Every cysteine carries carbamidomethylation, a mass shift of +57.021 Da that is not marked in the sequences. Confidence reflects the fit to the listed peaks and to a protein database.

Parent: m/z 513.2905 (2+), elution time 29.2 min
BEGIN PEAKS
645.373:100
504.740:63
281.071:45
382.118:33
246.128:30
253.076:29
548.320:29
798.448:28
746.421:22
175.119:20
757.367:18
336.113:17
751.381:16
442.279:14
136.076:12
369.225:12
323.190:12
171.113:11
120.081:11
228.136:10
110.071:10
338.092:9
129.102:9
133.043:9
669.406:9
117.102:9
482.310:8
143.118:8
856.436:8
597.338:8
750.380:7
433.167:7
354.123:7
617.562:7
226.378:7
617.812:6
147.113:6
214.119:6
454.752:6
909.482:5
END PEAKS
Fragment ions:
175.119 y1
442.279 y4
669.406 y6
798.448 y7
228.136 b2
909.482 y8-NH3
454.752 y8-H2O++
Rank 1: VQENIGPLR (strong, 90%)
Chemical formula: C44H76N14O14
Theoretical neutral mass: 1024.5665 Da
Precursor mass error: -0.1 ppm
Explained intensity: 13%
Bond coverage: 4 of 8
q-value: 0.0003
Organism: Homo sapiens

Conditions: The biological source of the sample is Homo sapiens. Conditions of this sample: strain: MCF7; material: cells; extract: pan-14-3-3 immunoprecipitation. The digesting enzyme was trypsin. The instrument was Orbitrap Exploris 480, and the fragmentation method was HCD.